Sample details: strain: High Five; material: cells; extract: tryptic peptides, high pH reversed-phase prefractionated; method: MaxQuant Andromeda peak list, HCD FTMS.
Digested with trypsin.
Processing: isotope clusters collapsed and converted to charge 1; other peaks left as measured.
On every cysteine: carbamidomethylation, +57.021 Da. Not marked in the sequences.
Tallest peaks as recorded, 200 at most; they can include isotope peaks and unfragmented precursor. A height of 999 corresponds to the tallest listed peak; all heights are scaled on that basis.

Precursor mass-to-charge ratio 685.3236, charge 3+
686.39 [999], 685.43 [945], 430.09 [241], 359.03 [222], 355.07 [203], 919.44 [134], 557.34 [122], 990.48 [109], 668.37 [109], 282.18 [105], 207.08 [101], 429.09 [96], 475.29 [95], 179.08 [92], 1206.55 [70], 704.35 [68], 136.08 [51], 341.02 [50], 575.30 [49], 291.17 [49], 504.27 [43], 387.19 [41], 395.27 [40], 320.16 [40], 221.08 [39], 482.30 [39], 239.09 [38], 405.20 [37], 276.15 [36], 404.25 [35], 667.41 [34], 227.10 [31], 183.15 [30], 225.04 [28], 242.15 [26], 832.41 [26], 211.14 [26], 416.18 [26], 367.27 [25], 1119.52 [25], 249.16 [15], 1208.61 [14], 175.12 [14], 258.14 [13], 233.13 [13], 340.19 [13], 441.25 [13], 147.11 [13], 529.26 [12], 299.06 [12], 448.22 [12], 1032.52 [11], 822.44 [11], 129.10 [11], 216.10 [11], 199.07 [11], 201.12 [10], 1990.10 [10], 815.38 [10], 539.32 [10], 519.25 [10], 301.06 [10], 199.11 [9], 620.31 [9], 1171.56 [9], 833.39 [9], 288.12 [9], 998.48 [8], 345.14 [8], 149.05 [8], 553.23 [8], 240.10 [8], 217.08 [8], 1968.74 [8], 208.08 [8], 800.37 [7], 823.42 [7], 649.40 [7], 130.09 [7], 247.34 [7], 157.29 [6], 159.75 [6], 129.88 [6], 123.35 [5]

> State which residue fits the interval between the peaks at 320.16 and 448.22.
Observed difference: 128.06. Matching residue: glutamine (Q). Residue mass: 128.06.

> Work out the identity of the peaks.
129.10 = y1-H2O+; 130.09 = y1-NH3+; 136.08 = Y immonium; 147.11 = y1+; 179.08 = a1+; 207.08 = b1+; 208.08 = b1+ isotope; 258.14 = y2-H2O+; 276.15 = y2+; 288.12 = int. ATD; 320.16 = b2+; 345.14 = int. SQE; 387.19 = y3-H2O+; 405.20 = y3+; 416.18 = int. QATD; 448.22 = b3+; 504.27 = y4+; 519.25 = b4+; 575.30 = y5+; 620.31 = b5+; 704.35 = y6+; 815.38 = y7-NH3+; 832.41 = y7+; 919.44 = y8+; 990.48 = y9+; 1119.52 = y10+; 1206.55 = y11+

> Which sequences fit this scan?
[Carbamyl]-YIQATDLSEASQEAVEEK - highly likely

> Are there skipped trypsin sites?
None.

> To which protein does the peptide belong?
SFRICE_013406 (SFRICE_013406, A0A2H1WEN9, Spodoptera frugiperda), residues 127 to 144; number of other genes with the same peptide: 2.